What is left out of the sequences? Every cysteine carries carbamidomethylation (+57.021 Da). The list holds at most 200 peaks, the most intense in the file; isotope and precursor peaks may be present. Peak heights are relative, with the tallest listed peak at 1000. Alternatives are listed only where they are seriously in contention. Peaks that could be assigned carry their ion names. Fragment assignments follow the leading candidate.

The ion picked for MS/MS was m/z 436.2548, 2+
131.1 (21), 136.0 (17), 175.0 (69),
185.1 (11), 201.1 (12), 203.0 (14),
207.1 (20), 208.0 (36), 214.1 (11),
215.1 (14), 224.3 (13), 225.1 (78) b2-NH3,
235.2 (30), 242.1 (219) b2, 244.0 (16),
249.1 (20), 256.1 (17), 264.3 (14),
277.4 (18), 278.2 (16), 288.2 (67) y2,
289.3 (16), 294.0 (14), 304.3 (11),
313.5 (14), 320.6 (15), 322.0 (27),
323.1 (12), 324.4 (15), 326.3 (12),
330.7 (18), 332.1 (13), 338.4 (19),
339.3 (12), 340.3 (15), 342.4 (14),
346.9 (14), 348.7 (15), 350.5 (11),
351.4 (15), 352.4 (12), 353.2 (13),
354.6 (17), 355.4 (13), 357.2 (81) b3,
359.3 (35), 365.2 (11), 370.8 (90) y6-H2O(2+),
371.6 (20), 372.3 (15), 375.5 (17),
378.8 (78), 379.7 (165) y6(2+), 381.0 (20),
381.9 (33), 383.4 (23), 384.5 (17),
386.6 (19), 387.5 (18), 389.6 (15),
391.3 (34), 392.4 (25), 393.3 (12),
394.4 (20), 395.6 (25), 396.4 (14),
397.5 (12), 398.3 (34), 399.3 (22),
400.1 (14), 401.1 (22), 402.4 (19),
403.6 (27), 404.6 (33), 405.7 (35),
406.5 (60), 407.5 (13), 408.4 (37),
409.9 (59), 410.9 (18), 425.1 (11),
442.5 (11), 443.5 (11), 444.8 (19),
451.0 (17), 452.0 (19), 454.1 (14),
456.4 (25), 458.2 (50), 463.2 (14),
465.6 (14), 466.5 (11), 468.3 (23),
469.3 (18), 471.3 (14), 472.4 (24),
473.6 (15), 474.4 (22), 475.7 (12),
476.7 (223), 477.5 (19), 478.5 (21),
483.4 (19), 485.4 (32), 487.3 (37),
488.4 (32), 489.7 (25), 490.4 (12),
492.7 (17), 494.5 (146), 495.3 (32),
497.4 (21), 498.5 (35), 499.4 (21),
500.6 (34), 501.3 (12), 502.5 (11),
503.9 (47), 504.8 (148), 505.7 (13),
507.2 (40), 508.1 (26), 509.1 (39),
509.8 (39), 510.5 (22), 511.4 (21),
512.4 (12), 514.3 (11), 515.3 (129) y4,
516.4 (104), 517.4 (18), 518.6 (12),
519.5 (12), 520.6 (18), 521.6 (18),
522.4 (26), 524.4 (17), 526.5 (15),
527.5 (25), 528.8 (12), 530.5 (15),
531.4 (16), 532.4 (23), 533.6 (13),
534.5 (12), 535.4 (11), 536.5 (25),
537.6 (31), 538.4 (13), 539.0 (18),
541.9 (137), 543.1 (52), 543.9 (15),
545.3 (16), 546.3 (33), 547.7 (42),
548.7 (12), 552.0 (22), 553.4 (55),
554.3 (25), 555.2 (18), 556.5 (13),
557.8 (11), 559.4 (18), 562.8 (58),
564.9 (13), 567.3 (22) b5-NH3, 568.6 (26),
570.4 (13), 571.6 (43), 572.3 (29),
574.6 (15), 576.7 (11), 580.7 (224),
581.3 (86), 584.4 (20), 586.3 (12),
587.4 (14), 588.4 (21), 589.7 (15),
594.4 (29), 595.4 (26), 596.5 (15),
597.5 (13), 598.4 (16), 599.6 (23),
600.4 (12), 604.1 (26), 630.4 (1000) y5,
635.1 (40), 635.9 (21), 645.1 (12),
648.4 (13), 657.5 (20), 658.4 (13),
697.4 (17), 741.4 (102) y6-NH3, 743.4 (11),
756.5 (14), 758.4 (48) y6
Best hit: LQDVQIR
Confidence: 0.90
Modified residues: none
Chemical formula: C37H66N12O12
Theoretical neutral mass: 870.4923 Da
Share of listed intensity explained: 29%

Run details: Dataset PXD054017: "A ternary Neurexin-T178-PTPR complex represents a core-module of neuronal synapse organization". The study covers Mus musculus and Rattus norvegicus. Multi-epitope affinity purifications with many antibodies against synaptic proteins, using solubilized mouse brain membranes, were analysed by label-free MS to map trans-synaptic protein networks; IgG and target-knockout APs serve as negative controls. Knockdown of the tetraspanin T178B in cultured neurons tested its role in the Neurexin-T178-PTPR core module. Experimental condition: material: brain membrane fraction; treatment: control IgG affinity purification; method: Orbitrap Elite, CID top10. The proteins underwent trypsin digestion. These are CID spectra. Expect fragment mass errors of up to 0.5 m/z.